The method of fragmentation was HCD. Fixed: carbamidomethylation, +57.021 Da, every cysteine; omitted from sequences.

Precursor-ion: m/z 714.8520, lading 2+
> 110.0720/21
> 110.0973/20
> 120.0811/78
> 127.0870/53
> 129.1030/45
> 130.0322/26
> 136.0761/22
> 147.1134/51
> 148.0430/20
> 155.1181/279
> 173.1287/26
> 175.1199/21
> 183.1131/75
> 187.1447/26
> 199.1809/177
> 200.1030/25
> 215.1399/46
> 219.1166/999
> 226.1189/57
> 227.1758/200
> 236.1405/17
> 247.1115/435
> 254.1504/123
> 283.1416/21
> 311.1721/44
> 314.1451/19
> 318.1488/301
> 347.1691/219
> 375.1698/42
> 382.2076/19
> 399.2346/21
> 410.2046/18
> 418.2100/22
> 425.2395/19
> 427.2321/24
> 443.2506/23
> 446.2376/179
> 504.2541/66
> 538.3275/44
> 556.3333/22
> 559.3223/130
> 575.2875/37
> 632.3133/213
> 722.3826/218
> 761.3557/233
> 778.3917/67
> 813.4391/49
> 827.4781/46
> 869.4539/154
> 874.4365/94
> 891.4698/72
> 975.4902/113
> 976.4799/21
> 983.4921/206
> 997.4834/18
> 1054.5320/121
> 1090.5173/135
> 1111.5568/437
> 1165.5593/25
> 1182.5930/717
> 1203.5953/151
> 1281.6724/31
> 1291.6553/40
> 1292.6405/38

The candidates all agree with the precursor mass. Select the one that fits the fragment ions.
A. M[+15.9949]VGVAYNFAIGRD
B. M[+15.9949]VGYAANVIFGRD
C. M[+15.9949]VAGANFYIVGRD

Option: C; peptide: M[+15.9949]VAGANFYIVGRD. Count the b and y ions that match: 4 for A, 6 for B and 13 for C.

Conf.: confident, 99%
Ions assigned: immonium F at 120.0811, immonium Y at 136.0761, b2-CH4SO at 183.1131, internal-AGA at 200.1030, a2 at 219.1166, b2 at 247.1115, b3-CH4SO at 254.1504, b4-CH4SO at 311.1721, internal-AGAN at 314.1451, b3 at 318.1488, y3 at 347.1691, b4 at 375.1698, b5-CH4SO at 382.2076, y4 at 446.2376, y5 at 559.3223, y6 at 722.3826, y7 at 869.4539, y8 at 983.4921, y9 at 1054.5320, y10 at 1111.5568, y11-NH3 at 1165.5593, y11 at 1182.5930, y12 at 1281.6724